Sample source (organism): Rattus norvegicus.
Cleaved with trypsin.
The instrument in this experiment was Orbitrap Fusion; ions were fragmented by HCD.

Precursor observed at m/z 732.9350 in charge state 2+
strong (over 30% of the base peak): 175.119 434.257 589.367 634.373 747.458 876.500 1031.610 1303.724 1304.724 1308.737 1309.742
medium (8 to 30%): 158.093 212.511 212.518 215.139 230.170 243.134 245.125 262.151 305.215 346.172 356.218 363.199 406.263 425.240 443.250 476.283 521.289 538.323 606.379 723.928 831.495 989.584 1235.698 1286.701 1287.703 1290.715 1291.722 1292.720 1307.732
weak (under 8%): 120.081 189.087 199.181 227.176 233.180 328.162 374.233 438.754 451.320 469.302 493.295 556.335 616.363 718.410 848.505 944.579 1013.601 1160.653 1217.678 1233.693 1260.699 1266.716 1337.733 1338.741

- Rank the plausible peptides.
  1. [+304.2071]-ESILELITSR (99%)

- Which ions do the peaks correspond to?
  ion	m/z
y1-NH3	158.093
y1	175.119
internal TS	189.087
internal IL-CO	199.181
internal IT	215.139
internal IL	227.176
internal LE	243.134
y2-NH3	245.125
y2	262.151
cleaved tag	305.215
y3-NH3	346.172
internal ILE	356.218
y3	363.199
a1	406.263
b1	434.257
internal SILE	443.250
internal ILEL	469.302
y4	476.283
a2	493.295
b2	521.289
y5	589.367
a3	606.379
b3-H2O	616.363
b3	634.373
y6	718.410
precursor-H2O(2+)	723.928
b4	747.458
y7	831.495
a5	848.505
b5	876.500
y8	944.579
b6	989.584
y9-H2O	1013.601
y9	1031.610

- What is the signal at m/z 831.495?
  The peak at m/z 831.495 is y7: the last 7 residues (LELITSR), charge 1+.